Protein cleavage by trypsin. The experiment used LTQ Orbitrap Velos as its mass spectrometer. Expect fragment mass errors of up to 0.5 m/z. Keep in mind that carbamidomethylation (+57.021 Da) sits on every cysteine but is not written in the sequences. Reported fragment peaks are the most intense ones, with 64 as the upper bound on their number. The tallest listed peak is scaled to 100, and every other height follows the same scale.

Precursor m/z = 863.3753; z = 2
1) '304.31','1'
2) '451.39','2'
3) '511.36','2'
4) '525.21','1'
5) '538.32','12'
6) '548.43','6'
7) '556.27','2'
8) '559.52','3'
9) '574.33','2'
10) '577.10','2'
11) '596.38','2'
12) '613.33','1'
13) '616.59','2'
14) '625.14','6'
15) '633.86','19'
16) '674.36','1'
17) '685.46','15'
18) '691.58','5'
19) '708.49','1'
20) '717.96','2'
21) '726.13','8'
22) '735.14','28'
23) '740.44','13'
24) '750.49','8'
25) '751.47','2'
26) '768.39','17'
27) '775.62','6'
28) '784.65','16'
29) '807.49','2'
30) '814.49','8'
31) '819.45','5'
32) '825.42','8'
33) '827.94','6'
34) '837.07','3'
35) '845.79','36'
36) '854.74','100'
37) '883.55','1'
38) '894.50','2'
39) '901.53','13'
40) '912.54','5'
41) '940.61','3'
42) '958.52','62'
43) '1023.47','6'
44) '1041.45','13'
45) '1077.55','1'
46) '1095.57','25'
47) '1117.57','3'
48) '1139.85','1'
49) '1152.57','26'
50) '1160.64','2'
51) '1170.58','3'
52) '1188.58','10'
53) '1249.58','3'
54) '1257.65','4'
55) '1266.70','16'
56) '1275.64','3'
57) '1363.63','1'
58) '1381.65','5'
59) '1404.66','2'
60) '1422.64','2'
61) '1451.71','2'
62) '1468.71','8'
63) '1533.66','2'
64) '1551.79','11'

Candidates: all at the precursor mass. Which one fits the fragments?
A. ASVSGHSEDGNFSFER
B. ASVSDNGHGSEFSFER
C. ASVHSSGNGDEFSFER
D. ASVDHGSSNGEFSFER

B
Ion matches (b and y): 15 for A, 28 for B, 16 for C and 15 for D.

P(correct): 99%
Matched peaks:
* 304.31 = y2+
* 451.39 = y3+
* 538.32 = y4+
* 548.43 = y9++
* 574.33 = b6+
* 577.10 = y10++
* 613.33 = b7-H2O+
* 633.86 = y11++
* 685.46 = y5+
* 691.58 = y12++
* 726.13 = y13-H2O++
* 735.14 = y13++
* 740.44 = a8+
* 750.49 = b8-H2O+
* 768.39 = b8+
* 775.62 = y14-H2O++
* 784.65 = y14++
* 814.49 = y6+
* 825.42 = b9+
* 827.94 = y15++
* 854.74 = p-H2O++
* 894.50 = b10-H2O+
* 901.53 = y7+
* 912.54 = b10+
* 940.61 = y8-H2O+
* 958.52 = y8+
* 1023.47 = b11-H2O+
* 1041.45 = b11+
* 1077.55 = y9-H2O+
* 1095.57 = y9+
* 1152.57 = y10+
* 1170.58 = b12-H2O+
* 1188.58 = b12+
* 1249.58 = y11-NH3+
* 1257.65 = b13-H2O+
* 1266.70 = y11+
* 1275.64 = b13+
* 1363.63 = y12-H2O+
* 1381.65 = y12+
* 1404.66 = b14-H2O+
* 1422.64 = b14+
* 1451.71 = y13-NH3+
* 1468.71 = y13+
* 1533.66 = b15-H2O+
* 1551.79 = b15+